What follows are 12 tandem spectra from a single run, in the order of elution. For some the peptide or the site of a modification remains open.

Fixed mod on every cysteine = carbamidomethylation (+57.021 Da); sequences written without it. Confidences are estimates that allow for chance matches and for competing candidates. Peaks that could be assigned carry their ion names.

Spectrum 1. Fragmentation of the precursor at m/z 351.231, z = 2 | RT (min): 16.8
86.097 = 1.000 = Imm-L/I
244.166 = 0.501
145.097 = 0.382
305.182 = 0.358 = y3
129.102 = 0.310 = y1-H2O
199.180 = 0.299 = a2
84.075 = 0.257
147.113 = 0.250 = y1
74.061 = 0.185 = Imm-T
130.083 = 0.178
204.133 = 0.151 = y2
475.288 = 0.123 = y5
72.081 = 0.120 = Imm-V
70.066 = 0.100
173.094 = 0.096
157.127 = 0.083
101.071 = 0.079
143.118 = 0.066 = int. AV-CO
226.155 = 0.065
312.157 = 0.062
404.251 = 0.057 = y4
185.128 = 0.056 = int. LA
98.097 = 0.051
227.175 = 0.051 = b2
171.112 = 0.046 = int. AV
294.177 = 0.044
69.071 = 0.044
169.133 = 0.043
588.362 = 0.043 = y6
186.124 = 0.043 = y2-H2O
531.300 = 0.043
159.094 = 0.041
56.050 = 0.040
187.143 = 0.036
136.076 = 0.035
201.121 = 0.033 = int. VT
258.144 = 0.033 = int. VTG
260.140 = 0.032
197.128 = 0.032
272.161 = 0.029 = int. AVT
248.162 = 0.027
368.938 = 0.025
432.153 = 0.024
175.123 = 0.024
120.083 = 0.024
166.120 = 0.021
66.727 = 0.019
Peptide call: ILAVTGK
Probability: 0.95
Precursor neutral mass: 700.447 Da

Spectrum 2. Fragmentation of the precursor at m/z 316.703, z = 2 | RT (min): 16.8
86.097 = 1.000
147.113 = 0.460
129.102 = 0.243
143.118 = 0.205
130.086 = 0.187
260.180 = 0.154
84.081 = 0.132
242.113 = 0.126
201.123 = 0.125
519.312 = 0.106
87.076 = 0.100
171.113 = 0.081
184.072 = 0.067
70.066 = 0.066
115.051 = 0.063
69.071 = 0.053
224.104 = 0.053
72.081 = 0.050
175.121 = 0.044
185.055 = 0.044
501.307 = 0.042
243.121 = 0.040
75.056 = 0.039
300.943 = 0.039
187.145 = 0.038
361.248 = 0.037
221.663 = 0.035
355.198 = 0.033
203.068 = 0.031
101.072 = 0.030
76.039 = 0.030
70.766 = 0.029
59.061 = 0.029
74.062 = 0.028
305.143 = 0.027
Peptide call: no confident match
Precursor neutral mass: 631.391 Da

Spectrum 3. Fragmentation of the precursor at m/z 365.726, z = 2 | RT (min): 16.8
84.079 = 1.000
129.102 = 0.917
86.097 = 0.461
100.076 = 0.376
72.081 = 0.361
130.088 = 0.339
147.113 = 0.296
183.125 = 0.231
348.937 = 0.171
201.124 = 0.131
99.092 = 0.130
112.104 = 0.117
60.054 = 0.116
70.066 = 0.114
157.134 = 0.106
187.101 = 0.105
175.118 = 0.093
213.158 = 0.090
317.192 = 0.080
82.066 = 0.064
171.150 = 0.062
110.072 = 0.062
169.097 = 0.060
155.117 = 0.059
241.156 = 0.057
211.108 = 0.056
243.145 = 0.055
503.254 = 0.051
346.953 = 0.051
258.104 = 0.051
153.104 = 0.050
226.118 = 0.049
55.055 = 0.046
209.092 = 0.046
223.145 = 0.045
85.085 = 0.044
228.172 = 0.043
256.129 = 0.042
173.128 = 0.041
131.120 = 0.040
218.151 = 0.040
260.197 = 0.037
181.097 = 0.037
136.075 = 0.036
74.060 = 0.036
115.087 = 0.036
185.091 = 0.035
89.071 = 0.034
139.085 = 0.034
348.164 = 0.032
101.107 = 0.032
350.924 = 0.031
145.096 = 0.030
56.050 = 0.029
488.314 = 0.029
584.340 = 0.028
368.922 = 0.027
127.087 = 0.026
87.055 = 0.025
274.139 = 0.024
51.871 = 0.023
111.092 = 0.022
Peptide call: not identified
Precursor neutral mass: 729.437 Da

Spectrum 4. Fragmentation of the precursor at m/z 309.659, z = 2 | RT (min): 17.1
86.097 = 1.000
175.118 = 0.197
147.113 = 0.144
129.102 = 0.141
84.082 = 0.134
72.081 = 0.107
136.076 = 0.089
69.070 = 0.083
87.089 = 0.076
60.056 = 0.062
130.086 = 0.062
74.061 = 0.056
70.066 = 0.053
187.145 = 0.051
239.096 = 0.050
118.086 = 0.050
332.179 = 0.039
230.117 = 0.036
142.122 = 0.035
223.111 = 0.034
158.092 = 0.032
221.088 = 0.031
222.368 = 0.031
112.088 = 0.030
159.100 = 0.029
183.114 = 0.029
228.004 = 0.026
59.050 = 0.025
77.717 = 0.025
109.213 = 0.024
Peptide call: no peptide assigned
Precursor neutral mass: 617.303 Da

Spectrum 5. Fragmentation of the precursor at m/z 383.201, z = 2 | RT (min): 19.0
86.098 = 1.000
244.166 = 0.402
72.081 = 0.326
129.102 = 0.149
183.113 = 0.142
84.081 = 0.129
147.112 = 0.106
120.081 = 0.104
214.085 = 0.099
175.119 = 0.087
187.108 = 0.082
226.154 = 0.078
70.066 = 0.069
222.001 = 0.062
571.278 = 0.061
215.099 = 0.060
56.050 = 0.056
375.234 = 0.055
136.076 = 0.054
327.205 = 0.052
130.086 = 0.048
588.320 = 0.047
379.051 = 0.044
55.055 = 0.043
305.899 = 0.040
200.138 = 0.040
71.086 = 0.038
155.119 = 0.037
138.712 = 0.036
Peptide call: not identified
Precursor neutral mass: 764.387 Da

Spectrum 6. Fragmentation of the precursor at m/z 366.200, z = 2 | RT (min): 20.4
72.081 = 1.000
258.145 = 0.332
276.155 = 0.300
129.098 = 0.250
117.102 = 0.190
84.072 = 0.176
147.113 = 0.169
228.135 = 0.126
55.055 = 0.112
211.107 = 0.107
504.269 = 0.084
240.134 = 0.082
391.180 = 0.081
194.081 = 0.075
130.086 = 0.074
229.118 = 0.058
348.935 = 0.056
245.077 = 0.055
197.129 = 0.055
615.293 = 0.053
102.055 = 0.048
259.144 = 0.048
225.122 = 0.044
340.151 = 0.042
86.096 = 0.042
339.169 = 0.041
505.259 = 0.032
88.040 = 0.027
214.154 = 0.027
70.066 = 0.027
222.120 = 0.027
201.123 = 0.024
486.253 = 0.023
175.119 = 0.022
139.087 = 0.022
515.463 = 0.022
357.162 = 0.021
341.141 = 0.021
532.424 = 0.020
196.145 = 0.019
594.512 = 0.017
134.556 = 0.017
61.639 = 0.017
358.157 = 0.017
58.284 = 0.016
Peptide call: unassigned
Precursor neutral mass: 730.385 Da

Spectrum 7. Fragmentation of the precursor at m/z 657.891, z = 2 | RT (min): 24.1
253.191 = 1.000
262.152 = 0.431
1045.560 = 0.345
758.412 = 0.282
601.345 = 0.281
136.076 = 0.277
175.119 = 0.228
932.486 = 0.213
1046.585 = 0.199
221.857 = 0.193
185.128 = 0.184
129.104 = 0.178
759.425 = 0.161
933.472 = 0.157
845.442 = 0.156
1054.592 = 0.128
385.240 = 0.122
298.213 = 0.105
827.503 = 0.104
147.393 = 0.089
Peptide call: no confident match
Precursor neutral mass: 1313.767 Da

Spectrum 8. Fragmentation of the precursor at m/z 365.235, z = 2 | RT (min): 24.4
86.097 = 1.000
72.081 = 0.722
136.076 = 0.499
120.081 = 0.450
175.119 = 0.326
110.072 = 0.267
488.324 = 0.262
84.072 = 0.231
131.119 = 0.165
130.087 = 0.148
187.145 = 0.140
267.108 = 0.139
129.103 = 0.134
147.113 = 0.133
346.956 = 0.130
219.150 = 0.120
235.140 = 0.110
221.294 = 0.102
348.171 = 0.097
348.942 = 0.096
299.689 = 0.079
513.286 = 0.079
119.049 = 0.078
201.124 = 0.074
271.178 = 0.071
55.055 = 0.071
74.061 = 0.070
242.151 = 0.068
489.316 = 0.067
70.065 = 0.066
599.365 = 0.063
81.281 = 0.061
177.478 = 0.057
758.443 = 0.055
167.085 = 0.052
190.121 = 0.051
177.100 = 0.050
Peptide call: none found
Precursor neutral mass: 728.455 Da

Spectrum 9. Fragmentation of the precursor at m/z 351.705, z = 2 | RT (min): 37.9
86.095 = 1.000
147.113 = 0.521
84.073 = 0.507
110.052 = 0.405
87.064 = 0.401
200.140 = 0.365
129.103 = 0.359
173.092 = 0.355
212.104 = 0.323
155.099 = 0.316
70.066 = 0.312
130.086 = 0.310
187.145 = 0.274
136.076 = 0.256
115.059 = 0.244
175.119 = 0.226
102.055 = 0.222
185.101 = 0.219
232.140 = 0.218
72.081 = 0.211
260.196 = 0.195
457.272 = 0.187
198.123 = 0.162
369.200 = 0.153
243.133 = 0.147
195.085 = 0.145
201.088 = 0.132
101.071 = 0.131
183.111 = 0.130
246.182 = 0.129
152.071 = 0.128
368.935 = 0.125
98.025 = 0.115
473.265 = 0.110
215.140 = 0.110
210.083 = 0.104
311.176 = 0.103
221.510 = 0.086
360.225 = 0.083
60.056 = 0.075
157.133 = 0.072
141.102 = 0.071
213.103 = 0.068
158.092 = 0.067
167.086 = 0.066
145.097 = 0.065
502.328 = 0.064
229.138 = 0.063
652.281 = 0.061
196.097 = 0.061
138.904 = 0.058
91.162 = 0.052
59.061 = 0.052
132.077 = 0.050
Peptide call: unidentified
Precursor neutral mass: 701.395 Da

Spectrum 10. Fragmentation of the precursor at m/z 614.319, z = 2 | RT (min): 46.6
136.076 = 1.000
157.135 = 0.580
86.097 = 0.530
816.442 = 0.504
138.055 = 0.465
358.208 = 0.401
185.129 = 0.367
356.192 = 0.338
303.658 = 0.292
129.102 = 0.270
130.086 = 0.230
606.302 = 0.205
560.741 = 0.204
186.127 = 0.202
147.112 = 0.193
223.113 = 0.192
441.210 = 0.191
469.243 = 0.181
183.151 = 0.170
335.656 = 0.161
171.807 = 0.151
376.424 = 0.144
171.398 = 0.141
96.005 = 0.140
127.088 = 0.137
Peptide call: unidentified
Precursor neutral mass: 1226.623 Da

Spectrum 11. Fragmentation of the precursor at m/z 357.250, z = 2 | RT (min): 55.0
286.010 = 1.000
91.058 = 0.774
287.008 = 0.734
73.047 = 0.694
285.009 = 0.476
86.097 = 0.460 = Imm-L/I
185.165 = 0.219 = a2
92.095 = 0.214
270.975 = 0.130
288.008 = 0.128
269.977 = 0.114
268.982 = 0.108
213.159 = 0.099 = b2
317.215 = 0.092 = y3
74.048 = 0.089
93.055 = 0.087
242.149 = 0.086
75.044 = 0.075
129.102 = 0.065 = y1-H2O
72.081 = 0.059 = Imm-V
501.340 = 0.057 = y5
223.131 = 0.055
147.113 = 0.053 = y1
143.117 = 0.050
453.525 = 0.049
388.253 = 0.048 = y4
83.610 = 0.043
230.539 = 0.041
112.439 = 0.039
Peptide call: IVLAGIK
Probability: 0.60
Precursor neutral mass: 712.485 Da

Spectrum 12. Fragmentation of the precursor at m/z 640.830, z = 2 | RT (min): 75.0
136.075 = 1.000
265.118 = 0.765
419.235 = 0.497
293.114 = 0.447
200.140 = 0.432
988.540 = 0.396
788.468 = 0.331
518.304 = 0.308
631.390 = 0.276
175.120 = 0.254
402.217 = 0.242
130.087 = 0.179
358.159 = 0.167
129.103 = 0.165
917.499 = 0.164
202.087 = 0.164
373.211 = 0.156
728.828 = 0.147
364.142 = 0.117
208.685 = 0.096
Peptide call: none found
Precursor neutral mass: 1279.645 Da

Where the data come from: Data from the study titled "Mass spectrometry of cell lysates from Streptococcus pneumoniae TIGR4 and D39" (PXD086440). The study's record names Streptococcus pneumoniae TIGR4 and Streptococcus pneumoniae D39. Sample conditions: strain: TIGR4; genotype: wild type; material: cell lysate; extract: size-exclusion fractions 4-5, >10 kDa, SDS-PAGE band. Protease: trypsin. Measured on Q Exactive HF.